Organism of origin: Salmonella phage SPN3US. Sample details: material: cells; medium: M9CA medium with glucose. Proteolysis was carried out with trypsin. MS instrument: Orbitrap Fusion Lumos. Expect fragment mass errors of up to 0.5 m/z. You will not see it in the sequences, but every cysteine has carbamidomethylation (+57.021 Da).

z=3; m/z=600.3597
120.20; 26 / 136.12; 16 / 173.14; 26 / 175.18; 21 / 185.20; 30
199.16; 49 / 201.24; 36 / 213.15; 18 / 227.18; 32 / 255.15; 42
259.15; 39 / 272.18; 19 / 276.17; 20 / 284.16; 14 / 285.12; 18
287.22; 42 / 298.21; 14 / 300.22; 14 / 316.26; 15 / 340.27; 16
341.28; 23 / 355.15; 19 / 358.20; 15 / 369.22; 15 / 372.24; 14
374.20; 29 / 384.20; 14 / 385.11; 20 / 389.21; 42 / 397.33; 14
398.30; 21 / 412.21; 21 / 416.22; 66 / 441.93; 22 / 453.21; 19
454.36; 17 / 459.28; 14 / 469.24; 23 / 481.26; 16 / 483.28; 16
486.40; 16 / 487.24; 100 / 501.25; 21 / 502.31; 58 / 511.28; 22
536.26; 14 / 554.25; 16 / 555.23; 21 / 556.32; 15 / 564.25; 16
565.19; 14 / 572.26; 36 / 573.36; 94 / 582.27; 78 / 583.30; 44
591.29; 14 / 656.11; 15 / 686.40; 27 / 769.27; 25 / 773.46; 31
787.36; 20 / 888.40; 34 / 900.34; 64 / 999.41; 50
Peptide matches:
* LLNAVSLSLDSLALLTR (confidence 0.99)
Molecular formula: C80H143N21O25 | Monoisotopic mass: 1798.0564 Da | Observed mass: 1798.057 Da | Residues the ladder does not order: S6-S8
Peaks accounted for:
573.36 y5
502.31 y4
199.16 a2
287.22 y5 2+
389.21 y3
259.15 y2-NH3
888.40 y8
227.18 b2
773.46 y7
686.40 y6
341.28 b3
511.28 b5
412.21 b4
175.18 y1
501.25 y9 2+
276.17 y2
483.28 a5
384.20 a4
372.24 y3-NH3